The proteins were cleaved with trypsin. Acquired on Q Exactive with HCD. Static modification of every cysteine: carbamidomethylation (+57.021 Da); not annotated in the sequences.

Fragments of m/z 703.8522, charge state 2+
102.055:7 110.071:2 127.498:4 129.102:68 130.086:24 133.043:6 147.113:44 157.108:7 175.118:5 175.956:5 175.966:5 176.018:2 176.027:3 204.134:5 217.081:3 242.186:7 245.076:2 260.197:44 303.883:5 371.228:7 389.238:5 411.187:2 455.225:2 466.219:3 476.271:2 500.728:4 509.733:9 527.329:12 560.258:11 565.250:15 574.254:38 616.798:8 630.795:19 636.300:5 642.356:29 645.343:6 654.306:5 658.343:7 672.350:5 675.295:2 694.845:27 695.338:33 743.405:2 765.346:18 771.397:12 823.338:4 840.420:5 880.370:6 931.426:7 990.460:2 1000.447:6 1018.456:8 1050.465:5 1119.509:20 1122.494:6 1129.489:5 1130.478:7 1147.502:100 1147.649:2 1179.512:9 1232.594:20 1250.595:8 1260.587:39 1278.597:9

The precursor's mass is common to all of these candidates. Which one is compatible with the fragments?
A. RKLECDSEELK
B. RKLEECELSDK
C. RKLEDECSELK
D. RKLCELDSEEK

The answer is C, RKLEDECSELK. b and y ions matched in the spectrum: 13 for A, 7 for B, 20 for C and 5 for D.

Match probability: 99%
Labelled peaks: 102.055 = imm(E) | 129.102 = y1-H2O | 130.086 = y1-NH3 | 133.043 = imm(C(cam)) | 147.113 = y1 | 217.081 = SE internal | 242.186 = y2-H2O | 245.076 = ED internal | 260.197 = y2 | 371.228 = y3-H2O | 389.238 = y3 | 466.219 = b7²⁺ | 476.271 = y4 | 500.728 = b8-H2O²⁺ | 509.733 = b8²⁺ | 527.329 = b4 | 565.250 = b9-H2O²⁺ | 574.254 = b9²⁺ | 616.798 = y10-H2O²⁺ | 630.795 = b10²⁺ | 636.300 = y5 | 642.356 = b5 | 694.845 = prec-H2O²⁺ | 695.338 = prec-NH3²⁺ | 743.405 = a6 | 765.346 = y6 | 771.397 = b6 | 880.370 = y7 | 931.426 = b7 | 990.460 = a8 | 1000.447 = b8-H2O | 1018.456 = b8 | 1119.509 = a9 | 1122.494 = y9 | 1129.489 = b9-H2O | 1130.478 = b9-NH3 | 1147.502 = b9 | 1232.594 = a10 | 1250.595 = y10 | 1260.587 = b10